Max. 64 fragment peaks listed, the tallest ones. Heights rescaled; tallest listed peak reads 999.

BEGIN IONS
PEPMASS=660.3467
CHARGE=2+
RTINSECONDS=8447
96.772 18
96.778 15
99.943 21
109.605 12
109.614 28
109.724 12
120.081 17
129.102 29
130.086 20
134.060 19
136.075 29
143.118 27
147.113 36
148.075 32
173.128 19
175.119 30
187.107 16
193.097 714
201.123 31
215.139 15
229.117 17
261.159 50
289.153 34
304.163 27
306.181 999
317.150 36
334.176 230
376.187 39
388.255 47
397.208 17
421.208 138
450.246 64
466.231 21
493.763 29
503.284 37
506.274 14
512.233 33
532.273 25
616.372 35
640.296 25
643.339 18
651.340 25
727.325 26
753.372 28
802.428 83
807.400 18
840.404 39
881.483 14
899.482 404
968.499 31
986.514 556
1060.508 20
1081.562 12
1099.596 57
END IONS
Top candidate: (cam)-YLSPGELDQIK 0.80
Peak assignments: 129.102 is y1-H2O+, 130.086 is y1-NH3+, 136.075 is imm(Y), 147.113 is y1+, 173.128 is int(LS-CO), 193.097 is a1+, 201.123 is int(LS), 229.117 is int(LD), 306.181 is a2+, 334.176 is b2+, 388.255 is y3+, 397.208 is int(PGEL), 421.208 is b3+, 450.246 is y8++, 493.763 is y9++, 503.284 is y4+, 512.233 is int(PGELD), 616.372 is y5+, 640.296 is int(PGELDQ), 651.340 is p-H2O++, 802.428 is y7+, 899.482 is y8+, 968.499 is y9-H2O+, 986.514 is y9+, 1099.596 is y10+

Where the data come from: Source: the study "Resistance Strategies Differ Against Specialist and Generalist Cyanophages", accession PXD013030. Experimental condition: organism: Synechococcus; treatment: cyanophage infection. Proteolysis: trypsin. The peptide ions were fragmented by HCD; the mass spectrometer was Q Exactive.